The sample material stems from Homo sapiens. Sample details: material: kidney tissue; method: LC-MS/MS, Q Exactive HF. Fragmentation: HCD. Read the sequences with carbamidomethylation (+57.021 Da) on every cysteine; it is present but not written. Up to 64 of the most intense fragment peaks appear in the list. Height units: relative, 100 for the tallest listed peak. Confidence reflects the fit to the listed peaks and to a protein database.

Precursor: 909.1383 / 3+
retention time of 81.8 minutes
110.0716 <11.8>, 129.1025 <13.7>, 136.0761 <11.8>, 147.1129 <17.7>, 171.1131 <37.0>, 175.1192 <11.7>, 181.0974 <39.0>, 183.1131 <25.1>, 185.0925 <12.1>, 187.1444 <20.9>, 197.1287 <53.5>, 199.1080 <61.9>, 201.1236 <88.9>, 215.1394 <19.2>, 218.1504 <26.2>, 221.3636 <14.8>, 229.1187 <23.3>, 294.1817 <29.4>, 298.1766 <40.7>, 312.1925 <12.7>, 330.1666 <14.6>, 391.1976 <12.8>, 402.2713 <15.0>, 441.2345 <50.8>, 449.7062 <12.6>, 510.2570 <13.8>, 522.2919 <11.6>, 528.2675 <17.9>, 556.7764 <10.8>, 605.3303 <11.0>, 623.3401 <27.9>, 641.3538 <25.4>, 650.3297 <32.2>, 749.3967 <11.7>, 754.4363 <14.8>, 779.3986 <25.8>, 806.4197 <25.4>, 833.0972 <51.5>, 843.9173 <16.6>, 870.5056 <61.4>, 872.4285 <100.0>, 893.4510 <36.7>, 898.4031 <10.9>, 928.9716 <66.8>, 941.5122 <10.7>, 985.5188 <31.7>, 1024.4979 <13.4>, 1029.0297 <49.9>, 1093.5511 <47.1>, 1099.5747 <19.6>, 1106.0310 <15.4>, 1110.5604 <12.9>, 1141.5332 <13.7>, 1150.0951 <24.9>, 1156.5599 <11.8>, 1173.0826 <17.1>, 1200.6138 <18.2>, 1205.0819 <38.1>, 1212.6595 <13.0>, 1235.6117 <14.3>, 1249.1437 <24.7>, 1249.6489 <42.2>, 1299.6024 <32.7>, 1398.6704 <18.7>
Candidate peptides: {"EVPTIESLIGESSGNLNDPNKEALAK": "very strong"}
Modifications: none | Formula: C116H193N31O44 | Precursor mass error: +4.1 ppm | Share of listed intensity explained: 69% | Species: Homo sapiens | Order not fixed by the main ion series: E1-V2, S7-L8, S12-N15, N17-D18, P19-E22, A23-L24
Peak identities: {"129.10": "y1-H2O", "147.11": "y1", "171.11": "internal IG", "181.10": "internal PT-H2O", "187.14": "internal TI-CO", "197.13": "internal VP", "199.11": "internal PT", "201.12": "a2", "215.14": "internal TI", "218.15": "y2", "229.12": "b2", "294.18": "internal PTI-H2O", "298.18": "a3", "312.19": "internal PTI", "330.17": "internal IES", "402.27": "y4", "441.23": "internal PTIE", "522.29": "b5-H2O", "528.27": "internal PTIES", "641.35": "internal PTIESL", "779.40": "y15^2+", "833.10": "y24^3+", "843.92": "y16^2+", "870.51": "y8", "872.43": "y17^2+", "928.97": "y18^2+", "1029.03": "y20^2+", "1093.55": "y21^2+", "1099.57": "y10", "1150.10": "y22^2+", "1200.61": "y23^2+", "1212.66": "y11", "1249.14": "y24^2+", "1249.65": "y24^2+ M+1"}